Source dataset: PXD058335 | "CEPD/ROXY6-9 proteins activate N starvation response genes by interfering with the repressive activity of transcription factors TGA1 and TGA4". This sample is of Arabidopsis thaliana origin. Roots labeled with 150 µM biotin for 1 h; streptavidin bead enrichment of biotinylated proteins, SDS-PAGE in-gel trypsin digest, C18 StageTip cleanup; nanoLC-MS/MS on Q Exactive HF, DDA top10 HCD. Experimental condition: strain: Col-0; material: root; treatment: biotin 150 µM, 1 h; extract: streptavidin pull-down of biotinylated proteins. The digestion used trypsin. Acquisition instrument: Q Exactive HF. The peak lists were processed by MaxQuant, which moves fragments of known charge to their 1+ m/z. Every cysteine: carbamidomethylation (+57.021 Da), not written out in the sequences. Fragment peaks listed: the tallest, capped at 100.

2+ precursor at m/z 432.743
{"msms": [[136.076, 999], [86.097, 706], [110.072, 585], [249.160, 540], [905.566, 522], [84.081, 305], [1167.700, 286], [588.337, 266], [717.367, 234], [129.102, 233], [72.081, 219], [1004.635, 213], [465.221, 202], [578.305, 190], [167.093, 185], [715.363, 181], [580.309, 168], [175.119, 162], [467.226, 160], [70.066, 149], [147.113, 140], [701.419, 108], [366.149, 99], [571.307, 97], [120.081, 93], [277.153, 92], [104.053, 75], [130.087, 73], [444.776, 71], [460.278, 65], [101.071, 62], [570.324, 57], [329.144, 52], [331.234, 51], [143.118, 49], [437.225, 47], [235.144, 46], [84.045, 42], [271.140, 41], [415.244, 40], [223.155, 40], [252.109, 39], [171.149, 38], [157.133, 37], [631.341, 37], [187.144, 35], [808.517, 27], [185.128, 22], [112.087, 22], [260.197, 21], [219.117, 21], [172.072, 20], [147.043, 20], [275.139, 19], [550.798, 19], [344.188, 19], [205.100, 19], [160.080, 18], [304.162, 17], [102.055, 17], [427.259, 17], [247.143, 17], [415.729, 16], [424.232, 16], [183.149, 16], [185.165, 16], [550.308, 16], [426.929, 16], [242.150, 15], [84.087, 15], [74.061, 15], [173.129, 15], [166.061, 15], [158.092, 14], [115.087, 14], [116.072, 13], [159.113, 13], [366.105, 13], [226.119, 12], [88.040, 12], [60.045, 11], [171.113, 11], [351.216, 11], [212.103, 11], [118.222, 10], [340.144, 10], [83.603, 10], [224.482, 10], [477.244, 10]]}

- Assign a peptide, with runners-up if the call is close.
  YLQEALK
Chance of being right: 0.99
Alternative assignments: n/a

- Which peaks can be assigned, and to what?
  * 84.045 = E-H2O immonium
* 84.081 = K-NH3 immonium
* 86.097 = L/I immonium
* 101.071 = Q immonium
* 102.055 = E immonium
* 129.102 = y1-H2O
* 130.087 = y1-NH3
* 136.076 = Y immonium
* 147.113 = y1
* 249.160 = a2
* 260.197 = y2
* 277.153 = b2
* 329.144 = int(QEA)
* 331.234 = y3
* 351.216 = y6^2
* 424.232 = p-NH3^2
* 460.278 = y4
* 570.324 = y5-H2O
* 571.307 = y5-NH3
* 588.337 = y5
* 701.419 = y6

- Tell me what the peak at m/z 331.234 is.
  The peak at m/z 331.234 is the ion y3, which here means the last 3 residues (ALK), charge 1+.